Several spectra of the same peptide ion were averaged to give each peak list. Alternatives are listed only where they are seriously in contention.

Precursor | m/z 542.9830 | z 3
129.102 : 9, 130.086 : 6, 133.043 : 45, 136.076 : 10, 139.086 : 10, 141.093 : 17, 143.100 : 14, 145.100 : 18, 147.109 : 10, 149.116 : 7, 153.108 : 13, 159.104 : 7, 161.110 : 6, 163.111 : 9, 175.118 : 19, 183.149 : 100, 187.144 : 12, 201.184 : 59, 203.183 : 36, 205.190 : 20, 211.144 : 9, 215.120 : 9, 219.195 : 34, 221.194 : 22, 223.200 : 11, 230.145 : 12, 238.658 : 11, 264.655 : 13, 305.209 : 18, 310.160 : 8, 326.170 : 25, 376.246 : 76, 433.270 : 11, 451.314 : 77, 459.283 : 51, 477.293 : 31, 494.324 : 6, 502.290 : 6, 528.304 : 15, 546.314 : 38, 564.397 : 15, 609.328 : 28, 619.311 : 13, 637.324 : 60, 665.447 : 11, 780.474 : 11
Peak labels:
- 451.314: y1 +K(+304.21)
- 564.397: y2 +L
- 665.447: y3 +T
- 780.474: y4 +D
- 376.246: b1 +(+304.21)-A
- 477.293: b2 +T
- 637.324: b3 +C(+57.02)
- 459.283: b2-H2O
- 619.311: b3-H2O
- 609.328: a3
- 326.170: internal-PID
- 133.043: immonium C(cam)
- 305.209: tag ion
First choice: (+304.21)-ATC(+57.02)PIDTLK(+304.21) (confident, 99%)
PTMs: an iTRAQ 8-plex tag on the N-terminus, carbamidomethylation on C3 and an iTRAQ 8-plex tag on K9 | Formula: C57[13C]14H123N17[15N]2O21S | Calculated mass: 1625.9272 Da | Explained intensity: 44% | Backbone bonds with an ion: 7 of 8

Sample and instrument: In terms of species, the sample is from Arabidopsis thaliana. Ions fragmented via HCD.